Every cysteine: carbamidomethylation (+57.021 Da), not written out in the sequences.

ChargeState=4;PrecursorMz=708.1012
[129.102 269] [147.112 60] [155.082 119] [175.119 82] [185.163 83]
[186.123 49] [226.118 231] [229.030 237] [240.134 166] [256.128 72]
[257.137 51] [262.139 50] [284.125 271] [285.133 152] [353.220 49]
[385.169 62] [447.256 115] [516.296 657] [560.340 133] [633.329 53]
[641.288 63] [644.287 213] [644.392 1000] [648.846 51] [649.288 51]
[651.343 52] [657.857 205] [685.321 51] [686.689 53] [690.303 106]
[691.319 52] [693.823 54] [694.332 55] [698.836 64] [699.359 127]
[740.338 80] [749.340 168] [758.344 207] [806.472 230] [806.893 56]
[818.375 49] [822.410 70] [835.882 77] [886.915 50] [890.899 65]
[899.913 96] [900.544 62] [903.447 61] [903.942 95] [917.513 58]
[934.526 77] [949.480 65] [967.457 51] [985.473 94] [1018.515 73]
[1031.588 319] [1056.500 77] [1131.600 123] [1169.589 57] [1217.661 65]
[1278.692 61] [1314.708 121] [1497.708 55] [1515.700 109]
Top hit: EKIEGCHICTSVTPGEPQVFLGKDK [good, 90%]
Modifications: only the fixed ones
Molecular formula: C122H197N33O40S2
Theoretical neutral mass: 2828.3837 Da
Explained intensity: 48%
Peak assignments: {"y1-18": 129.102, "y1": 147.112, "b2-18": 240.134, "internal TPG": 256.128, "y2": 262.139, "internal PGE": 284.125, "b3-18": 353.220, "internal TPGE": 385.169, "y4": 447.256, "y9^2": 516.296, "y5": 560.340, "y12-18^2": 648.846, "b11-18^2": 649.288, "y12^2": 657.857, "b13-18^2": 749.340, "b13^2": 758.344, "y7": 806.472, "b16-18^2": 890.899, "b16^2": 899.913, "y8-17": 917.513, "y8": 934.526, "b8": 967.457, "y9": 1031.588, "y11": 1217.661, "y12": 1314.708, "b13-18": 1497.708, "b13": 1515.700}

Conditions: In terms of species, the sample is from Homo sapiens. The sample: material: frontal cortex; clinical group: Alzheimer's disease. The sample was digested using trypsin. The instrument was Orbitrap Eclipse, and the fragmentation method was HCD.